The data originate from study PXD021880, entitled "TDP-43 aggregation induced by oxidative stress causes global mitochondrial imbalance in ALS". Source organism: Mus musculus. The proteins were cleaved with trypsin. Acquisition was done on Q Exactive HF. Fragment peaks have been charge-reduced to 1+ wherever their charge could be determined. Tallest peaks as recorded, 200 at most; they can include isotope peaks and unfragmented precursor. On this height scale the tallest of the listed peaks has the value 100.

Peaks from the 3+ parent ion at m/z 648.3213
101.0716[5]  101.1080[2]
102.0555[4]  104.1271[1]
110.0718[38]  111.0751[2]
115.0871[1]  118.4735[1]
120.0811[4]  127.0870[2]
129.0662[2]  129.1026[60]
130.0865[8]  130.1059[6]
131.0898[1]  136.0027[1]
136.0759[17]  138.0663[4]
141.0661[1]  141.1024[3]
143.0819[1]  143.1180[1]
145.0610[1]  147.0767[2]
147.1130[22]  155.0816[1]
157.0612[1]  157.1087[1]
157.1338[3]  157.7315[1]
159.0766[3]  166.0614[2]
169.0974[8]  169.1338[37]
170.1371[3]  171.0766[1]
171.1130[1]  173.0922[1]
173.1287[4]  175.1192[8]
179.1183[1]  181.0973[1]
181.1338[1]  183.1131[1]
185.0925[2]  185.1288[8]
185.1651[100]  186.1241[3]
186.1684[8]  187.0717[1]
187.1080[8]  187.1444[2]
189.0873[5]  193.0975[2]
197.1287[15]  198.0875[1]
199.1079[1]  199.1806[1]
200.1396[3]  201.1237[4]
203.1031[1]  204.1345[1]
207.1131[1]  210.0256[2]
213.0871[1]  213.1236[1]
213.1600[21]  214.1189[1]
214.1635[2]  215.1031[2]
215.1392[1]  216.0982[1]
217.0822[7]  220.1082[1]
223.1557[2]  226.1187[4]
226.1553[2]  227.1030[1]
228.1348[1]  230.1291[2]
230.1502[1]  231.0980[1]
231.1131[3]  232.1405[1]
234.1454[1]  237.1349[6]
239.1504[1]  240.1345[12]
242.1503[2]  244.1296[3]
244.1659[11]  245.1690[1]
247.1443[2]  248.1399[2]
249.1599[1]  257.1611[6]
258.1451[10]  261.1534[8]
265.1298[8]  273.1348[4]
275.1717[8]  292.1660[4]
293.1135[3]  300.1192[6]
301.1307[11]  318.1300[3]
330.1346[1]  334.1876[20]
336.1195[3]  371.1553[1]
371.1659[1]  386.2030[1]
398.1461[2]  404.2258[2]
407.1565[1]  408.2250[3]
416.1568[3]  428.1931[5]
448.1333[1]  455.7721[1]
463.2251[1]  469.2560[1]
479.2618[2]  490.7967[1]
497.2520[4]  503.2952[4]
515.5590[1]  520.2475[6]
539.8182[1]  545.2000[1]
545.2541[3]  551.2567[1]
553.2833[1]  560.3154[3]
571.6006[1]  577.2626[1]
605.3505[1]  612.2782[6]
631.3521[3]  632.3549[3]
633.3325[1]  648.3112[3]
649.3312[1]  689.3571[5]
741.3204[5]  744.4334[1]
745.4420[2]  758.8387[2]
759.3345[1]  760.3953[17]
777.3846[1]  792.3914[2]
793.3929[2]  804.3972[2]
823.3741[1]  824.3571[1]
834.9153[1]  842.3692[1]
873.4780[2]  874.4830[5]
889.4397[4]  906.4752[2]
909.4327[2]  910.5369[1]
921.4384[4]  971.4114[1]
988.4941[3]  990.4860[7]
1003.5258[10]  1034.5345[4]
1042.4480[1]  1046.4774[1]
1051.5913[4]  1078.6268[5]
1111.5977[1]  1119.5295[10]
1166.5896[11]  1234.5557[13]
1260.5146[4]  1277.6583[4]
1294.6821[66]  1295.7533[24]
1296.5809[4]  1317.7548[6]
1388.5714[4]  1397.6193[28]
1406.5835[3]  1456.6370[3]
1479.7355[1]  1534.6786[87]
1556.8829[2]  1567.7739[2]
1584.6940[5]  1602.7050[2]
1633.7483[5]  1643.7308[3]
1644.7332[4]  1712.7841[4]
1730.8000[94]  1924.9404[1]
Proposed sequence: LVPVHYDETEAEREQK
Chance of being right: 0.99
Modified residues: none
Molecular formula: C84H131N23O30
Theoretical neutral mass: 1941.9432 Da
Error: -0.6 ppm
Explained intensity: 61%
Protein match: Neuroguidin (Ngdn, Q9DB96)
Residues: 176-191
Species: Mus musculus
Measured neutral mass: 1941.942 Da
Ions assigned:
ion	m/z
y1	147.1130
y2	275.1717
y4	560.3154
y5	689.3571
y6	760.3953
y7	889.4397
y8	990.4860
y9	1119.5295
y10	1234.5557
y11	1397.6193
y12	1534.6786
y13	1633.7483
y13+++	545.2541
y14	1730.8000
b2	213.1600
y1-H2O	129.1026
y1-NH3	130.0865
y2-H2O	257.1611
y2-NH3	258.1451
y3-H2O	386.2030
y12-H2O++	758.8387
y14-H2O	1712.7841
a2	185.1651
int VP-CO	169.1338
int VP	197.1287
int ET-CO	203.1031
int ET-H2O	213.0871
int ET	231.0980
int VH	237.1349
int HY-CO	273.1348
int HY	301.1307
int PVH	334.1876
int HYD	416.1568
int PVHY	497.2520
int HYDE	545.2000
int PVHYD	612.2782
int PVHYDE	741.3204
imm. Q	101.0716
imm. K	101.1080
imm. E	102.0555
imm. H	110.0718
imm. Y	136.0759
imm. H isotope	111.0751
y1-H2O isotope	130.1059
y1-NH3 isotope	131.0898
int VP-CO isotope	170.1371
a2 isotope	186.1684
b2 isotope	214.1635
y12-H2O++ isotope	759.3345